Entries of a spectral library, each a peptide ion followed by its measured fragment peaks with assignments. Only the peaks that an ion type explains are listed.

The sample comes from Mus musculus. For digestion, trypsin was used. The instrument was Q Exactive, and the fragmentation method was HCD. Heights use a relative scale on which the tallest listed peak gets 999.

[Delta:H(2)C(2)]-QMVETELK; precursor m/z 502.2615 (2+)
86.097 999 [imm. L/I]
72.081 487 [imm. V]
129.102 350 [y1-H2O]
147.112 346 [y1]
84.081 340 [imm. K-NH3]
260.196 306 [y2]
718.395 271 [y6]
619.328 266 [y5]
258.126 252 [a2]
127.086 206 [a1]
490.286 174 [y4]
130.086 146 [y1-NH3]
269.093 115 [b2-NH3]
101.071 112 [imm. Q]
286.120 109 [b2]
601.320 95 [y5-H2O]
102.055 92 [imm. E]
84.044 90 [imm. E-H2O]
360.139 78 [internal ETE]
342.128 73 [internal ETE-H2O]
231.097 70 [internal ET]
229.117 69 [internal VE]
74.061 52 [imm. T]
155.081 49 [b1]
312.153 48 [internal VET-H2O]
213.086 44 [internal ET-H2O]
201.123 42 [internal VE-CO]
371.227 41 [y3-H2O]
242.184 34 [y2-H2O]
368.163 25 [b3-NH3]
104.053 24 [imm. M]
385.187 24 [b3]
849.434 23 [y7]
514.234 22 [b4]
389.239 22 [y3]
459.209 20 [internal VETE]
330.164 19 [internal VET]
Posterior probability: 90%